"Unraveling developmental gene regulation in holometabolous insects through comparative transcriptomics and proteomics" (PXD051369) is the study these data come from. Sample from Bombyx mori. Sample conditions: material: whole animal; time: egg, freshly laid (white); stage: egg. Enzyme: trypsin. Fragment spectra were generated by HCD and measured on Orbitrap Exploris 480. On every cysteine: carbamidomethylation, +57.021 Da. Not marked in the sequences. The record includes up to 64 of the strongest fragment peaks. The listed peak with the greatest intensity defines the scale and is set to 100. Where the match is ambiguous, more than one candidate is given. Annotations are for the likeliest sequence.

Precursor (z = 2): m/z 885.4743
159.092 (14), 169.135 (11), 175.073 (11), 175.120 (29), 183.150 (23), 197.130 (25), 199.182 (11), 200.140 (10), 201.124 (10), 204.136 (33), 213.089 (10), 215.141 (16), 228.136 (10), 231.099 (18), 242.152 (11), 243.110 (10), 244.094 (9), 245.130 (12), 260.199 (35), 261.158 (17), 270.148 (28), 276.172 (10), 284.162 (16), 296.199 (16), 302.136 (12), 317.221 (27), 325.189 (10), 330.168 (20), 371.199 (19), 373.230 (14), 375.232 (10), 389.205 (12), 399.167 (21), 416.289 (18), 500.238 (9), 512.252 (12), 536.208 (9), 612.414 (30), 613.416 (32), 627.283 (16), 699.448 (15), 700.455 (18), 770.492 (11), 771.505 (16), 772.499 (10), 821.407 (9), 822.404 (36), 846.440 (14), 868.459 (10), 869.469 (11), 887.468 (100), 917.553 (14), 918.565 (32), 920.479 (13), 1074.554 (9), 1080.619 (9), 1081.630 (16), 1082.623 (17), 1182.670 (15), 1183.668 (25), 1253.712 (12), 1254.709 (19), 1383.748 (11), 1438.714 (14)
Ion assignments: 204.14 = y2 +GK; 317.22 = y3 +L; 416.29 = y4 +V; 612.41 = y6 +PV; 699.45 = y7 +S; 917.55 = y9 +FA; 1080.62 = y10 +Y; 175.07 = b2 +SS; 389.21 = b4 +LT; 270.15 = b3-H2O; 371.20 = b4-H2O; 500.24 = b5-H2O; 284.16 = SPV internal; 296.20 = PVV internal; 302.14 = TEA internal
Putative peptide: SSLTEATYFASPVVLGK
Confidence in the match: 0.99
Other contenders: none
Modified residues: none; Precursor mass error: +5.3 ppm; Explained intensity: 24%; Bond coverage: 9 of 16; Protein's organism: Bombyx mori; Observed mass: 1768.934 Da; Residues whose order the peaks leave open: L3-T4, E5-T7, F9-A10, P12-V13, G16-K17